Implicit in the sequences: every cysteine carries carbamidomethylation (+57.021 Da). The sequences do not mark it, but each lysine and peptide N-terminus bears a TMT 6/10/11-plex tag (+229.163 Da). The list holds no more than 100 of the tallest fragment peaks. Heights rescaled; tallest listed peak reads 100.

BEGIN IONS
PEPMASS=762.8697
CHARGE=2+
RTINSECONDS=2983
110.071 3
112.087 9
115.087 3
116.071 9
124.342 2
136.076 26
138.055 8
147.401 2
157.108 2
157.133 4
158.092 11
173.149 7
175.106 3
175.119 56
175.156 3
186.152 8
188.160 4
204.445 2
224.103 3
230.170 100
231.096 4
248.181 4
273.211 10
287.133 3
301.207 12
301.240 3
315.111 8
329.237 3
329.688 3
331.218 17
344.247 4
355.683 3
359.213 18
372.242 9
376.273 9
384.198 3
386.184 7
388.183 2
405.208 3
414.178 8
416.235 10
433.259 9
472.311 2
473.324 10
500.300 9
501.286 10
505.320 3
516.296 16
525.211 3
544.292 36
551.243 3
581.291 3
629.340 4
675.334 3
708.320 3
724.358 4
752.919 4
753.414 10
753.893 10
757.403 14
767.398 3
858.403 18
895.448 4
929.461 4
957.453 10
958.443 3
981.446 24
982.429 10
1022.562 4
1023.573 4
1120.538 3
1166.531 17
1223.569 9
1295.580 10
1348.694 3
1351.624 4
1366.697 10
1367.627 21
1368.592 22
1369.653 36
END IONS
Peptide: EGQPCGVYTER, 0.99
Mods: only the fixed ones
Monoisotopic mass: 1523.7241 Da
Mass error: +0.5 ppm
Backbone bonds with an ion: 8 of 10
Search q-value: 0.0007
From protein: Insulin-like growth factor-binding protein 3 (IGFBP3, A0ABI7X3Y3)
Protein positions: 79-89
Precursor neutral mass: 1523.725 Da
Order not shown by the fragments: P4-C5, T9-E10
Fragment ions:
  112.087 immonium R-NH3
  136.076 immonium Y
  157.108 y1-H2O
  158.092 y1-NH3
  175.119 y1
  230.170 tag ion
  287.133 y2-NH3
  315.111 int PCG
  331.218 a1
  359.213 b1
  388.183 y3-NH3
  405.208 y3
  414.178 int PCGV
  416.235 b2
  516.296 a3
  544.292 b3
  551.243 y4-NH3
  724.358 y6
  858.403 b6
  957.453 b7
  981.446 y8
  1120.538 b8
  1166.531 y10

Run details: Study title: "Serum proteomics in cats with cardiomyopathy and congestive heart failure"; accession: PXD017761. The sample derives from Felis catus. Experimental condition: material: serum. Enzymatic digestion was performed using trypsin. Note that the instrument was Q Exactive.